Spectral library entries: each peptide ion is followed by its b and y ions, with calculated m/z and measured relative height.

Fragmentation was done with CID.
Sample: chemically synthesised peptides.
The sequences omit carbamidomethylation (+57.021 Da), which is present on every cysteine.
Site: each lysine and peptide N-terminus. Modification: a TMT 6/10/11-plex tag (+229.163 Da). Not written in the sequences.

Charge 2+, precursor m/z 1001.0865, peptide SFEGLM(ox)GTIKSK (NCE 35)
317.202  13 [b1]
376.276  28 [y1]
463.308  49 [y2]
464.271  30 [b2]
546.363  6 [y6++]
593.313  100 [b3]
650.335  28 [b4]
676.423  4 [y8++]
704.934  45 [y9++]
763.419  70 [b5]
769.936  6 [b10++]
813.452  28 [b11++]
820.566  81 [y3]
842.989  15 [y11++]
910.454  40 [b6]
933.650  38 [y4]
967.476  6 [b7]
1034.697  13 [y5]
1068.523  26 [b8]
1091.719  89 [y6]
1181.607  21 [b9]
1238.754  19 [y7]
1351.838  2 [y8]
1408.860  74 [y9]
1537.902  13 [y10]
1538.865  38 [b10]
1625.897  23 [b11]
1684.971  6 [y11]

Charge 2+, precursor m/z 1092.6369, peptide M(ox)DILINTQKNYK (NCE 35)
376.276  17 [y1]
492.233  21 [b2]
539.339  12 [y2]
605.317  8 [b3]
653.382  12 [y3]
677.398  8 [y7++]
718.401  12 [b4]
733.940  4 [y8++]
766.450  4 [b9++]
790.482  17 [y9++]
831.485  25 [b5]
847.024  100 [y10++]
904.538  25 [y11++]
905.003  4 [b11++]
945.528  8 [b6]
1010.640  50 [y4]
1046.575  8 [b7]
1138.698  21 [y5]
1174.634  4 [b8]
1239.746  21 [y6]
1353.789  62 [y7]
1466.873  38 [y8]
1531.892  17 [b9]
1579.957  38 [y9]
1645.935  8 [b10]
1693.041  29 [y10]
1808.068  8 [y11]
1808.998  21 [b11]

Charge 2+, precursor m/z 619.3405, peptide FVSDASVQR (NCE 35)
175.119  1 [y1]
303.178  1 [y2]
377.239  13 [b1]
402.246  1 [y3]
476.307  10 [b2]
489.278  2 [y4]
560.315  100 [y5]
563.339  4 [b3]
675.342  3 [y6]
678.366  94 [b4]
749.403  7 [b5]
762.374  13 [y7]
836.435  13 [b6]
861.442  18 [y8]
935.504  9 [b7]
1063.562  9 [b8]

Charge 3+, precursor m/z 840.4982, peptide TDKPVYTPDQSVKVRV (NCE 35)
331.218  1 [b1]
402.255  7 [b3++]
446.245  44 [b2]
450.781  3 [b4++]
458.811  3 [y6++]
500.316  20 [b5++]
522.840  100 [y7++]
580.353  1 [y8++]
581.847  27 [b6++]
628.880  29 [y9++]
632.371  36 [b7++]
679.404  11 [y10++]
680.897  1 [b8++]
730.514  13 [y4]
738.411  44 [b9++]
760.935  10 [y11++]
802.440  17 [b10++]
803.503  14 [b3]
810.470  6 [y12++]
829.582  3 [y5]
858.996  13 [y13++]
916.614  9 [y6]
999.624  7 [b5]
1037.625  91 [y14++]
1044.673  30 [y7]
1074.119  3 [b13++]
1095.138  6 [y15++]
1123.654  9 [b14++]
1159.700  9 [y8]
1162.687  6 [b6]
1256.752  37 [y9]
1263.735  4 [b7]
1357.800  7 [y10]
1475.815  33 [b9]
1520.863  4 [y11]
1716.985  4 [y13]

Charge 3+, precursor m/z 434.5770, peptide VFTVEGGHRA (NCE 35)
192.111  8 [y3++]
220.622  7 [y4++]
246.156  7 [y2]
249.133  33 [y5++]
313.654  31 [y6++]
329.239  20 [b1]
363.188  18 [y7++]
383.215  12 [y3]
413.712  38 [y8++]
440.236  12 [y4]
476.307  10 [b2]
487.246  1 [y9++]
497.258  100 [y5]
528.787  11 [b8++]
577.355  73 [b3]
626.300  60 [y6]
676.423  60 [b4]
725.369  2 [y7]
805.466  9 [b5]
862.487  1 [b6]

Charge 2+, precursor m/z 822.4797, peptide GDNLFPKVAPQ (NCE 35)
244.129  2 [y2]
402.219  10 [b2]
516.262  4 [b3]
564.853  3 [y8++]
615.866  12 [b7++]
629.346  10 [b4]
665.400  45 [b8++]
679.388  4 [y10++]
700.919  100 [b9++]
749.445  19 [b10++]
771.493  6 [y5]
776.414  20 [b5]
868.545  17 [y6]
1015.614  5 [y7]
1128.698  2 [y8]
1230.725  1 [b7]
1242.741  6 [y9]
1329.793  3 [b8]
1400.830  5 [b9]